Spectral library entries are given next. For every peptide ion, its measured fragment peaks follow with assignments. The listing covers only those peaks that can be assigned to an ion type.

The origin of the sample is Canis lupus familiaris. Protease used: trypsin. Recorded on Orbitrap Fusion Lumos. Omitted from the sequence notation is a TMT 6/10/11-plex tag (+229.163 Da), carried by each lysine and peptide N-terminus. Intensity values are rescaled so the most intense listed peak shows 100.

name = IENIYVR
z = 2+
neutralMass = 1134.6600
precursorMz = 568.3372
|| Product m/z || height [%] || annotation ||
|| 112.09 || 3 || R-NH3 immonium ||
|| 136.08 || 43 || Y immonium ||
|| 158.09 || 9 || y1-NH3 ||
|| 175.12 || 79 || y1 ||
|| 200.14 || 3 || int. NI-CO ||
|| 226.08 || 2 || int. EN-H2O ||
|| 228.13 || 3 || int. NI ||
|| 230.17 || 66 || whole tag ||
|| 235.14 || 6 || int. YV-CO ||
|| 244.09 || 5 || int. EN ||
|| 257.16 || 12 || y2-NH3 ||
|| 263.14 || 7 || int. YV ||
|| 274.19 || 5 || y2 ||
|| 315.26 || 16 || a1 ||
|| 343.25 || 21 || b1 ||
|| 357.18 || 8 || int. ENI ||
|| 420.22 || 14 || y3-NH3 ||
|| 437.25 || 7 || y3 ||
|| 444.30 || 4 || a2 ||
|| 472.30 || 26 || b2 ||
|| 550.33 || 5 || y4 ||
|| 558.35 || 6 || a3 ||
|| 586.34 || 85 || b3 ||
|| 647.35 || 4 || y5-NH3 ||
|| 664.38 || 29 || y5 ||
|| 671.43 || 27 || a4 ||
|| 699.42 || 100 || b4 ||
|| 775.41 || 4 || y6-H2O ||
|| 793.42 || 33 || y6 ||
|| 834.50 || 9 || a5 ||
|| 862.49 || 58 || b5 ||
Conf.: very high

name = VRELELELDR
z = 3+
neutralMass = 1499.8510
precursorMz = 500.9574
|| Product m/z || height [%] || annotation ||
|| 102.05 || 17 || E immonium ||
|| 158.09 || 18 || y1-NH3 ||
|| 175.12 || 100 || y1 ||
|| 230.17 || 74 || whole tag ||
|| 403.23 || 39 || y3 ||
|| 468.31 || 26 || b2-NH3 ||
|| 485.30 || 23 || b6++ ||
|| 532.27 || 36 || y4 ||
|| 597.35 || 59 || b3-NH3 ||
|| 645.36 || 39 || y5 ||
|| 710.44 || 32 || b4-NH3 ||
|| 774.40 || 26 || y6 ||
|| 839.48 || 29 || b5-NH3 ||
|| 1098.64 || 39 || b7 ||
|| 1326.74 || 44 || b9 ||
Conf.: very high

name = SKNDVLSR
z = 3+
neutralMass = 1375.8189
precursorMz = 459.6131
|| Product m/z || height [%] || annotation ||
|| 158.09 || 9 || y1-NH3 ||
|| 175.12 || 29 || y1 ||
|| 230.17 || 47 || whole tag ||
|| 245.12 || 7 || y2-NH3 ||
|| 262.15 || 3 || y2 ||
|| 317.20 || 4 || b1 ||
|| 337.73 || 4 || b2++ ||
|| 358.21 || 3 || y3-NH3 ||
|| 375.24 || 5 || y3 ||
|| 394.76 || 4 || b3++ ||
|| 443.76 || 3 || b4-NH3++ ||
|| 456.29 || 3 || y4-H2O ||
|| 474.30 || 30 || y4 ||
|| 558.35 || 8 || b6++ ||
|| 686.35 || 3 || y6-NH3 ||
|| 703.38 || 3 || y6 ||
|| 903.53 || 100 || b4 ||
|| 1002.60 || 20 || b5 ||
Conf.: very high

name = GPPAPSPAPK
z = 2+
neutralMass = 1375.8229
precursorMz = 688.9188
|| Product m/z || height [%] || annotation ||
|| 230.17 || 50 || whole tag ||
|| 259.20 || 7 || a1 ||
|| 266.15 || 11 || int. PPA ||
|| 287.19 || 40 || b1 ||
|| 353.18 || 4 || int. PAPS ||
|| 376.28 || 16 || y1 ||
|| 384.25 || 19 || b2 ||
|| 413.26 || 8 || y6++ ||
|| 450.23 || 4 || int. PPAPS ||
|| 453.30 || 6 || a3 ||
|| 473.33 || 100 || y2 ||
|| 524.34 || 30 || a4 ||
|| 544.37 || 5 || y3 ||
|| 552.33 || 50 || b4 ||
|| 641.42 || 44 || y4 ||
|| 679.92 || 6 || prec-H2O++ ||
|| 708.43 || 7 || a6 ||
|| 728.45 || 9 || y5 ||
|| 736.42 || 19 || b6 ||
|| 807.50 || 4 || y6-H2O ||
|| 825.50 || 51 || y6 ||
|| 876.52 || 18 || a8 ||
|| 896.54 || 8 || y7 ||
|| 904.51 || 21 || b8 ||
|| 993.60 || 12 || y8 ||
|| 1090.65 || 83 || y9 ||
Conf.: very high